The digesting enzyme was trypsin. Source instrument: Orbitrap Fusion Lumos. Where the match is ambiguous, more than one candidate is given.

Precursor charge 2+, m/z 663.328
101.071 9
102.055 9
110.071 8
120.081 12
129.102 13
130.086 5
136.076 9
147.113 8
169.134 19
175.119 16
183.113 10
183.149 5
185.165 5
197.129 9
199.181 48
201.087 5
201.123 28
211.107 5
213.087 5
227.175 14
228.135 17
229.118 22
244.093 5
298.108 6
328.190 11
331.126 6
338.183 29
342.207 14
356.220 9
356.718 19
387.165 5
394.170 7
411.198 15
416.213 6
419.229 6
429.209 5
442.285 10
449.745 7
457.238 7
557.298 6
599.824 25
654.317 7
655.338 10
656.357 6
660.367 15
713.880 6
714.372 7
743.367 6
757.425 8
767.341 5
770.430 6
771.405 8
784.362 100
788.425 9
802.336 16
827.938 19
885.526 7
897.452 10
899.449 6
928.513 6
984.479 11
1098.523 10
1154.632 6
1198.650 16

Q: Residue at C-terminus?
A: Arginine (R)

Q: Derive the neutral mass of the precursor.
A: Applying (m/z − 1.00728) × 2 yields 1324.641 Da.

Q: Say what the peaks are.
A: 120.081 is F immonium, 136.076 is Y immonium, 175.119 is y1, 211.107 is b2-NH3, 228.135 is b2, 338.183 is y2, 411.198 is b4-H2O, 429.209 is b4, 767.341 is y6-NH3, 784.362 is y6, 897.452 is y7, 984.479 is y8, 1098.523 is y9

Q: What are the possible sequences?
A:
- LNNSIPSFDYR, probability 0.99

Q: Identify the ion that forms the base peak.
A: Identity of m/z 784.362: y6 - the last 6 residues (PSFDYR), charge 1+.

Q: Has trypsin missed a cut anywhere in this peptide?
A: Zero.

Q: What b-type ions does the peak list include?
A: b2 and b4.